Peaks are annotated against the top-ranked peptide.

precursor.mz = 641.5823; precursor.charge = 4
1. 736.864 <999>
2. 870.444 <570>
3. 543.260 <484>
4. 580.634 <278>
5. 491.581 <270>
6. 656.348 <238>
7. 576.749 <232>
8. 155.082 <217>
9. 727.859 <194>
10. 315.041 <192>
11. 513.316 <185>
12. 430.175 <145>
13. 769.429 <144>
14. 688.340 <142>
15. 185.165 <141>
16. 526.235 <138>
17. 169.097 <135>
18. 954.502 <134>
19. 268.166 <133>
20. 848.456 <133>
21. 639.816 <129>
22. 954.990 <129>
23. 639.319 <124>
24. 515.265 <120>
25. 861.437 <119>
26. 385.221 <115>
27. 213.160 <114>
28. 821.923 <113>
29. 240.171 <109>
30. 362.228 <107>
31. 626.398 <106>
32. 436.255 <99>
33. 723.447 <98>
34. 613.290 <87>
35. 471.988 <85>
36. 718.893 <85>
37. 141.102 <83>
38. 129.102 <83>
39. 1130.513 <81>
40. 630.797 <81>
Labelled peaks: 385.221 y3 +HTK, 639.816 y11++, 688.340 y12++ +P, 736.864 y13++ +P, 491.581 y13+++, 821.923 y15++ +GL, 870.444 y16++ +P, 580.634 y16+++, 954.502 y18++ +PA, 430.175 b4, 543.260 b5 +L, 656.348 b6 +L, 129.102 y1-H2O, 727.859 y13-H2O++, 861.437 y16-H2O++, 526.235 b5-NH3, 639.319 b6-NH3, 515.265 a5, 141.102 int PA-CO, 155.082 int PG, 169.097 int PA, 268.166 int PGL, 436.255 int PAPGL
Suggested sequence: PMSNLLPAPGLPPHGQQAKEDHTK, 90%
Modified residues: none
Formula: C112H179N33O34S
Calculated mass: 2562.3013 Da
Intensity explained: 71%
Bonds covered: 9 of 23
From protein: AT-rich interactive domain-containing protein 3B (ARID3B, Q8IVW6)
Position in protein: 136-159
Order not fixed by the main ion series: P1-N4, P7-A8, G10-L11, H14-D21, H22-K24

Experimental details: The biological source of the sample is Homo sapiens. Note that fragmentation was by HCD.